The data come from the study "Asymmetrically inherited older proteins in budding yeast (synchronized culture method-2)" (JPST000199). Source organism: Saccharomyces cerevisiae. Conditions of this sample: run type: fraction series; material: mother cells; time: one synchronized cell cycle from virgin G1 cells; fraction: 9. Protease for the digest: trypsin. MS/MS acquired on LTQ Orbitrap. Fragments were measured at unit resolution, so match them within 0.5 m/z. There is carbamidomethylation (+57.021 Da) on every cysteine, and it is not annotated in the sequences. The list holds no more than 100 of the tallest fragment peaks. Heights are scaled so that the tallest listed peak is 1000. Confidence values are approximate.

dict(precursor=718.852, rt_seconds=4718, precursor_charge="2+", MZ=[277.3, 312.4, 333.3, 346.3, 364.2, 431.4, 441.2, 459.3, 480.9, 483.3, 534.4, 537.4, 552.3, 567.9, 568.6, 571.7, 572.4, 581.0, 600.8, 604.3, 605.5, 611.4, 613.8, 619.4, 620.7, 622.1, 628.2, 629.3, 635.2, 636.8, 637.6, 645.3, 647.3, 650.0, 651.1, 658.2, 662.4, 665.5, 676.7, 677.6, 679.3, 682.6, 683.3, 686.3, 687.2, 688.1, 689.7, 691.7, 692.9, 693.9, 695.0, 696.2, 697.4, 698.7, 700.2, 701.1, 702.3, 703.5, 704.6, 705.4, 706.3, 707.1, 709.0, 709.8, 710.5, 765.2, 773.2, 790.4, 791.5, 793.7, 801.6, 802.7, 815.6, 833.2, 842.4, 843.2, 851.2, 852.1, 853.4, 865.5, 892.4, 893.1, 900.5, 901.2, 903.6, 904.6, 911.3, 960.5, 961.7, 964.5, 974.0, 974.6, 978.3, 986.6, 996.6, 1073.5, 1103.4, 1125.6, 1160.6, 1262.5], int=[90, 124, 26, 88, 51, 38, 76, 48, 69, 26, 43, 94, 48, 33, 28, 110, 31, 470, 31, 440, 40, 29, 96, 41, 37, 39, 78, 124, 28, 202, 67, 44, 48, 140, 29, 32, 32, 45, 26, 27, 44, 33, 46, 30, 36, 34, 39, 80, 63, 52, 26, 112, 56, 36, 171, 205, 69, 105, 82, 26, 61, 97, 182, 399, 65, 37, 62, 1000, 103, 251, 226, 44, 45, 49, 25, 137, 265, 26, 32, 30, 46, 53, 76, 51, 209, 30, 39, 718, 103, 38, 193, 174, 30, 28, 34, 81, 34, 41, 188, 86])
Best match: FESLGIWYEHR
ID confidence: 0.99
Modifications: none | Bond coverage: 8 of 10 | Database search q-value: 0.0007 | Protein match: Isocitrate dehydrogenase [NADP] cytoplasmic (IDP2, P41939) | Protein positions: 239-249 | Observed mass: 1435.689 Da
Peaks accounted for:
m/z 277.3: b2+
m/z 312.4: y2+
m/z 346.3: b3-H2O+
m/z 364.2: b3+
m/z 441.2: y3+
m/z 459.3: b4-H2O+
m/z 534.4: b5+
m/z 537.4: y8++
m/z 581.0: y9++
m/z 604.3: y4+
m/z 605.5: y4+ isotope
m/z 619.4: a6+
m/z 629.3: b6-H2O+
m/z 647.3: b6+
m/z 709.8: prec-H2O++
m/z 790.4: y5+
m/z 791.5: y5+ isotope
m/z 903.6: y6+
m/z 904.6: y6+ isotope
m/z 960.5: y7+
m/z 961.7: y7+ isotope
m/z 996.6: b8+
m/z 1073.5: y8+
m/z 1125.6: b9+
m/z 1160.6: y9+